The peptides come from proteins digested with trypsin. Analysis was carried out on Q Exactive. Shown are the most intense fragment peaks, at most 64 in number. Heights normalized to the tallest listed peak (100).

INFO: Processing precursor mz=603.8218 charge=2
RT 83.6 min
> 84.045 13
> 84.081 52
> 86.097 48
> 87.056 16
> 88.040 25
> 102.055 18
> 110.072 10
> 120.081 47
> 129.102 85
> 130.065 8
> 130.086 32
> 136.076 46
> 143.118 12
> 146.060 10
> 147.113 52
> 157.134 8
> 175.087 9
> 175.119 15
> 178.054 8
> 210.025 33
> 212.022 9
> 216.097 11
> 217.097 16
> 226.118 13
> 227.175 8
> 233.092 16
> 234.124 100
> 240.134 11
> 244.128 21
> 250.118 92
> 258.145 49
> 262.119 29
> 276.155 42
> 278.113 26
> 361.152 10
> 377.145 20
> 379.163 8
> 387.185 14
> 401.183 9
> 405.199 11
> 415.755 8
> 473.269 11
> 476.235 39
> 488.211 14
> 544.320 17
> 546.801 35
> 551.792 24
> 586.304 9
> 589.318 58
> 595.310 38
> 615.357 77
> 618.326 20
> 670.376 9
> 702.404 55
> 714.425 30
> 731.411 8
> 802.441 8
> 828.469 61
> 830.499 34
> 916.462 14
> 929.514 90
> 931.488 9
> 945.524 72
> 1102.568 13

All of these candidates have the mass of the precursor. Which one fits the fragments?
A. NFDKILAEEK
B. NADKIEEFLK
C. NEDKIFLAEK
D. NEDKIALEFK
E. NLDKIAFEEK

Answer: A
The b and y ions that match come to 17 for A, 2 for B, 4 for C, 2 for D and 6 for E.

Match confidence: near certain, 99%
Identified fragments:
84.05	Imm-E-18
84.08	Imm-K-17
86.10	Imm-L/I
87.06	a1
88.04	Imm-D
102.06	Imm-E
120.08	Imm-F
129.10	y1-18
130.09	y1-17
147.11	y1
227.18	IL internal
234.12	a2
244.13	DK internal
258.15	y2-18
262.12	b2
276.16	y2
377.15	b3
387.19	y3-18
405.20	y3
415.76	y7^2
473.27	y8^2
476.24	y4
488.21	b4-17
546.80	y9^2
589.32	y5
595.31	parent-17^2
618.33	b5
702.40	y6
731.41	b6
802.44	b7
830.50	y7
931.49	b8
945.52	y8